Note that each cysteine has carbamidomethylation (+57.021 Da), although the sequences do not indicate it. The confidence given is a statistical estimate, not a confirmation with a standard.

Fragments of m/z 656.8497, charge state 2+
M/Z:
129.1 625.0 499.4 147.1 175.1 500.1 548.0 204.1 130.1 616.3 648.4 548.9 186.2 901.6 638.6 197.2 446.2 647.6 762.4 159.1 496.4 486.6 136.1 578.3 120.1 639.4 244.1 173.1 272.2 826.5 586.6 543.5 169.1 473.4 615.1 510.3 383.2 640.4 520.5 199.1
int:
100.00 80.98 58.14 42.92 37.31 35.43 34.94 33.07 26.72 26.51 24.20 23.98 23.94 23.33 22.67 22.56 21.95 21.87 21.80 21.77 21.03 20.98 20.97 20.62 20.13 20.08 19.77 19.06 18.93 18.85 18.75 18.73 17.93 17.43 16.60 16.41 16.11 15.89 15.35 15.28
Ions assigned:
147.1 y1+
204.1 y2+
578.3 y5+
826.5 y7+
186.2 b2+
129.1 y1-H2O+
446.2 y4-H2O+
169.1 b2-NH3+
616.3 b6-H2O+
120.1 immonium F
What it could be:
  KGTSIFTNM[Oxidation]IGK: fairly confident, 90%
Chemical formula: C57H97N15O18S; Error: -0.6 ppm; Backbone bonds with an ion: 5 of 11; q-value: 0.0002; Protein: Metalloprotease TldD homolog (tldD, P57478); Measured neutral mass: 1311.685 Da; Residues whose order the peaks leave open: K1-G2, T3-I5, F6-T7, N8-I10

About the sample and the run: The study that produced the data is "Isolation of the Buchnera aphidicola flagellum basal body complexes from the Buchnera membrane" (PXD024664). The sample was taken from Buchnera aphidicola str. APS (Acyrthosiphon pisum). Recorded for this sample: strain: APS (symbiont of Acyrthosiphon pisum); material: Buchnera cells isolated from pea aphids; host: Acyrthosiphon pisum line LSR1, 4th instar. Digestion enzyme: trypsin. Acquired on Orbitrap Fusion. The fragment scans are low resolution (about ±0.5 m/z).